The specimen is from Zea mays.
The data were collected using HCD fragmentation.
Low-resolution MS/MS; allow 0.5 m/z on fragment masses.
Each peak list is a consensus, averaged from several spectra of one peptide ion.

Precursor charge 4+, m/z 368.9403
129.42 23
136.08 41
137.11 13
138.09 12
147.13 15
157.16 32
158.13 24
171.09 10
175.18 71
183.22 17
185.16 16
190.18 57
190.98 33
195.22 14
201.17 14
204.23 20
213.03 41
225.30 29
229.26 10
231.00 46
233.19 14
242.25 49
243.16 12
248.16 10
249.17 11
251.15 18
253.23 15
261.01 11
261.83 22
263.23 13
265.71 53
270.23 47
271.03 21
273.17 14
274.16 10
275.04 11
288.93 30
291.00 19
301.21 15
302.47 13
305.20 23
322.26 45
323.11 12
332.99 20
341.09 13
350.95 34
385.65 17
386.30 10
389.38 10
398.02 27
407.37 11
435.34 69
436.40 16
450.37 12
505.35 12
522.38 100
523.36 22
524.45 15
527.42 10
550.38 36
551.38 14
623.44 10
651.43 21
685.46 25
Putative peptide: RLHDYHTDLFR (secure)
Modifications: none
Formula: C66H97N21O18
Bonds covered: 9 of 10
Residues the ladder does not order: R1-L2
Assigned peaks: 522.38 is b4 | 175.18 is y1 | 435.34 is y3 | 242.25 is a2 | 270.23 is b2 | 322.26 is y2 | 136.08 is imm(Y) | 550.38 is y4 | 157.16 is y1-H2O | 685.46 is b5 | 305.20 is y2-NH3 | 523.36 is b4 isotope | 261.83 is b4 2+ | 651.43 is y5 | 204.23 is b3 2+ | 436.40 is y3 isotope | 253.23 is b2-NH3 | 551.38 is y4 isotope | 505.35 is b4-NH3 | 407.37 is b3